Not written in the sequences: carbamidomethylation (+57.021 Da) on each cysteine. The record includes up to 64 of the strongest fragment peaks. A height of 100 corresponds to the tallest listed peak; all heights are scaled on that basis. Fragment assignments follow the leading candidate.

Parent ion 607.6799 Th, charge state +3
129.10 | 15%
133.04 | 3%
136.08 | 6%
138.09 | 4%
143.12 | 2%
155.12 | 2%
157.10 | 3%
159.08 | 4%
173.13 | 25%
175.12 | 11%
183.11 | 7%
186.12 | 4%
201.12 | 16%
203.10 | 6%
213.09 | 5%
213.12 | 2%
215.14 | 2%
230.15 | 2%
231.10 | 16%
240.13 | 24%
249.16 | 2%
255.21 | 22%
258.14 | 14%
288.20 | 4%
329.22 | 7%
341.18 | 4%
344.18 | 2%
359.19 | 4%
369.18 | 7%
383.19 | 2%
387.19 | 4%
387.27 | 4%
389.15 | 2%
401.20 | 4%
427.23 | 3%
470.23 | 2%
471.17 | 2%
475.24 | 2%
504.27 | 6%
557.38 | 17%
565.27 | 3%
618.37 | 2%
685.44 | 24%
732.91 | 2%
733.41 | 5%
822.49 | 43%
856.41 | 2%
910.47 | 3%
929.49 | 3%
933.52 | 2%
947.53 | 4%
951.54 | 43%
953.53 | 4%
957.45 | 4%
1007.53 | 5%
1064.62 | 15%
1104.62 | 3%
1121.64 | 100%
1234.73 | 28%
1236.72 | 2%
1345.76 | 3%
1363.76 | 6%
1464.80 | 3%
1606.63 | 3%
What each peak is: 175.12 = y1, 288.20 = y2, 387.27 = y3, 557.38 = y5, 685.44 = y6, 822.49 = y7, 951.54 = y8, 1064.62 = y9, 1121.64 = y10, 1234.73 = y11, 1363.76 = y12, 732.91 = y13(2+), 201.12 = b2, 258.14 = b3, 933.52 = y8-18, 1104.62 = y10-17, 1345.76 = y12-18, 183.11 = b2-18, 240.13 = b3-18, 173.13 = a2, 230.15 = a3, 129.10 = internal GV-28, 157.10 = internal GV, 159.08 = internal TG, 203.10 = internal TE-28, 213.09 = internal TE-18, 231.10 = internal TE, 344.18 = internal TEI, 359.19 = internal TGVT, 387.19 = internal GVTE, 401.20 = internal TEIG
Leading candidate: VTGVTEIGIEHQGLVIR, probability 99%
Modifications: none; Chemical formula: C80H137N23O25; Matched intensity: 78%; Cleavages seen: 14 of 16; Source protein: Coatomer subunit alpha (A0A5K4F234); Residues: 1286-1302; Species: Schistosoma mansoni; Observed mass: 1820.018 Da; Order not shown by the fragments: V1-T2, G13-L14

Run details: The analysed material came from Schistosoma mansoni. Sample details: material: esophageal fragment; time: adult, 45 days after mouse infection. The proteins were cleaved with trypsin.